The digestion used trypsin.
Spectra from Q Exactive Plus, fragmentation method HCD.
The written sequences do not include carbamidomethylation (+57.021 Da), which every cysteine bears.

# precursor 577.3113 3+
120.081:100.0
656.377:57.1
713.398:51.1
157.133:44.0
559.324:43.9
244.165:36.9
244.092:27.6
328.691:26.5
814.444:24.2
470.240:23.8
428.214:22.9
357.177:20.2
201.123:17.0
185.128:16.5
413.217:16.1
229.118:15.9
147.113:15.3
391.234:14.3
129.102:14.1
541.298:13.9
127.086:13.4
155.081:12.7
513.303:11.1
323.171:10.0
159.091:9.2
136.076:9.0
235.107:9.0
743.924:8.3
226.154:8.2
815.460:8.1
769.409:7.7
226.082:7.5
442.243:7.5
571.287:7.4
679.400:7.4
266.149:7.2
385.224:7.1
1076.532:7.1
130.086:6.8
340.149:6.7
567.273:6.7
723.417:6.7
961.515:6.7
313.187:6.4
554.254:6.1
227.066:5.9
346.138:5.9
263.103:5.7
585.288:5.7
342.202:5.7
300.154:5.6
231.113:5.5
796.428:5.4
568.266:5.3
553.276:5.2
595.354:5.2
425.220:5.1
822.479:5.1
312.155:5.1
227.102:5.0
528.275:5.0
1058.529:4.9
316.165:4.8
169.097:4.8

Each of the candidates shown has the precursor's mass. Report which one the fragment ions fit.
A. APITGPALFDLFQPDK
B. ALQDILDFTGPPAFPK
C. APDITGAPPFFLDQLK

B, which is ALQDILDFTGPPAFPK. The b and y ions that match come to 2 for A, 15 for B and 2 for C.

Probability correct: 0.99
Fragment assignments: 120.081 F immonium, 127.086 int. GP-CO, 129.102 y1-H2O, 130.086 y1-NH3, 147.113 y1, 155.081 int. GP, 157.133 a2, 169.097 int. PA, 185.128 b2, 201.123 int. DI-CO, 226.154 y2-H2O, 229.118 int. DI, 235.107 int. DF-CO, 244.092 int. QD, 244.165 y2, 263.103 int. DF, 266.149 int. PPA, 313.187 b3, 316.165 int. PAF, 323.171 int. GPPA, 328.691 y6++, 342.202 int. DIL, 357.177 int. LQD, 391.234 y3, 413.217 int. PPAF, 428.214 b4, 513.303 a5, 541.298 b5, 559.324 y5, 656.377 y6, 713.398 y7, 769.409 b7, 796.428 y8-H2O, 814.444 y8, 961.515 y9, 1058.529 y10-H2O, 1076.532 y10